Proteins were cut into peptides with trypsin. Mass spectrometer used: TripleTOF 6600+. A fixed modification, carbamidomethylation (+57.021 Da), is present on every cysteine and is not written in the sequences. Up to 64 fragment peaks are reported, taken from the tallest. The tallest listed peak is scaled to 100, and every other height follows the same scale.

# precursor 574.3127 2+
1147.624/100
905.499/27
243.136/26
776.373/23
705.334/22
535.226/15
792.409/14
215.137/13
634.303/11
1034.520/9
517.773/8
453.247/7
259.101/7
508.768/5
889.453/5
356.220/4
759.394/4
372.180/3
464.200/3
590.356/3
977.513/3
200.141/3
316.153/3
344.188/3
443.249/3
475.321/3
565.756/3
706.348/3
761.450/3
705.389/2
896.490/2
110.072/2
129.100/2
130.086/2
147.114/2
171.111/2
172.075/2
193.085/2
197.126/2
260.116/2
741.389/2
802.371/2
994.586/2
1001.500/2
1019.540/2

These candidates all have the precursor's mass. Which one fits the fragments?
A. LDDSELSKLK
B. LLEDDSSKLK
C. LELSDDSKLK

Answer: C

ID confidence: 99%
Assigned peaks:
- 147.114: y1
- 475.321: y4
- 590.356: y5
- 705.389: y6
- 792.409: y7
- 905.499: y8
- 453.247: y8^2
- 1034.520: y9
- 517.773: y9^2
- 243.136: b2
- 356.220: b3
- 443.249: b4
- 1001.500: b9
- 130.086: y1-NH3
- 344.188: y6-H2O^2
- 508.768: y9-H2O^2
- 215.137: a2
- 1147.624: parent
- 316.153: int LSD
Likely also present: SGNLAAVACER (2+, m/z 574.28): y4 535.226, y5 634.303, y6 705.334, y7 776.373, y8 889.453